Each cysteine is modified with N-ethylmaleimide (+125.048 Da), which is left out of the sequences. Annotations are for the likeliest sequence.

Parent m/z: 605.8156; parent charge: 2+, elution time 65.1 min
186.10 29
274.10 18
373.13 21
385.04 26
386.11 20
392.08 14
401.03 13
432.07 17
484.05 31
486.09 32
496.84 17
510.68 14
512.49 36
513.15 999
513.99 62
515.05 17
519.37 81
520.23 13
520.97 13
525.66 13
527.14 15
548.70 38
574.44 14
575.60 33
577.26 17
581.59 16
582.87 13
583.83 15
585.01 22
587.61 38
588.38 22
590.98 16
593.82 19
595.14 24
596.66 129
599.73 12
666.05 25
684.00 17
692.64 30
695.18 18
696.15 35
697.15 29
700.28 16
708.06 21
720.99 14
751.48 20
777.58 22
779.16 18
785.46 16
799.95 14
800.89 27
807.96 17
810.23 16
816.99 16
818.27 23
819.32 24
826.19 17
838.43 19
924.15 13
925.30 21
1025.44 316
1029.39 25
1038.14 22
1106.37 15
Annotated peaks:
* 373.13 = y3
* 486.09 = y4
* 1025.44 = y8
* 513.15 = y8^2
* 548.70 = y9^2
* 186.10 = b2
* 708.06 = b6-17
* 596.66 = precursor-18^2
Proposed sequence: NAPCDVLVVR, 99%
Modified residues: only the fixed ones | Calculated mass: 1209.6176 Da | Cleavages seen: 4 of 9

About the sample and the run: Enzyme used for proteolysis: trypsin. Fragmentation: CID; instrument: Orbitrap Fusion Lumos. Fragments were measured at unit resolution, so match them within 0.5 m/z.